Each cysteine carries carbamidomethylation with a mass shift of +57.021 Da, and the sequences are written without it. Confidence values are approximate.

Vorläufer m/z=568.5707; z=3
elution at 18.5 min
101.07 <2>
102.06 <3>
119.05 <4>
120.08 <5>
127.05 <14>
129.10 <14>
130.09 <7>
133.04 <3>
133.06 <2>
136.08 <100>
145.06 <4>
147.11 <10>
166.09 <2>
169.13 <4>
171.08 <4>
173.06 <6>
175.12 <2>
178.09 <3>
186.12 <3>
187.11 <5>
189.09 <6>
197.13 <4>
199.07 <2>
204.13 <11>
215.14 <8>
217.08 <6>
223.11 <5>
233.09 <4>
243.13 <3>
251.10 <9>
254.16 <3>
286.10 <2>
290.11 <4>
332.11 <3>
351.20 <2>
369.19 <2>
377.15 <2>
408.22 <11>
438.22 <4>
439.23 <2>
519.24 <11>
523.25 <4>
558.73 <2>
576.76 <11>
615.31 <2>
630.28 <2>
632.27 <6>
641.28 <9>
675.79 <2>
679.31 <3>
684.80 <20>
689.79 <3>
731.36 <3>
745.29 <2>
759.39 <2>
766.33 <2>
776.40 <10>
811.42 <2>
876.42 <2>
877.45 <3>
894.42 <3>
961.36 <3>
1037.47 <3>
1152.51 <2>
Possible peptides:
1. GDYSEDCTPRDGFGK	0.99
Modified residues: only the fixed ones
Error: +0.6 ppm
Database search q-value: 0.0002
Source protein: Fibrinogen gamma chain (fgg, A0A1S3RF10)
Position in protein: 25-39
Organism: Salmo salar
Precursor neutral mass: 1702.690 Da
Annotation: 102.06 imm(E), 120.08 imm(F), 129.10 y(1)-H2O, 130.09 y(1)-NH3, 133.04 imm(C(cam)), 136.08 imm(Y), 145.06 a(2), 147.11 y(1), 173.06 b(2), 186.12 y(2)-H2O, 187.11 y(2)-NH3, 189.09 internal SE-CO, 199.07 internal SE-H2O, 204.13 y(2), 217.08 internal SE, 223.11 internal YS-CO, 233.09 internal YS-H2O, 251.10 internal YS, 254.16 internal PR, 332.11 internal SED, 351.20 y(3), 369.19 internal PRD, 377.15 internal DGFG, 408.22 y(4), 439.23 y(8)^2, 519.24 y(9)^2, 523.25 y(5), 576.76 y(10)^2, 632.27 y(11)-H2O^2, 641.28 y(11)^2, 675.79 y(12)-H2O^2, 684.80 y(12)^2, 766.33 y(13)^2, 776.40 y(7), 877.45 y(8), 1152.51 y(10)

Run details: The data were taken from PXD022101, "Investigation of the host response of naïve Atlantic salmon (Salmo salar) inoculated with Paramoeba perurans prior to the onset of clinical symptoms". Sample: Salmo salar. Conditions of this sample: material: blood serum. Proteolysis was carried out with trypsin. Tandem mass spectra were obtained on Q Exactive by means of HCD fragmentation.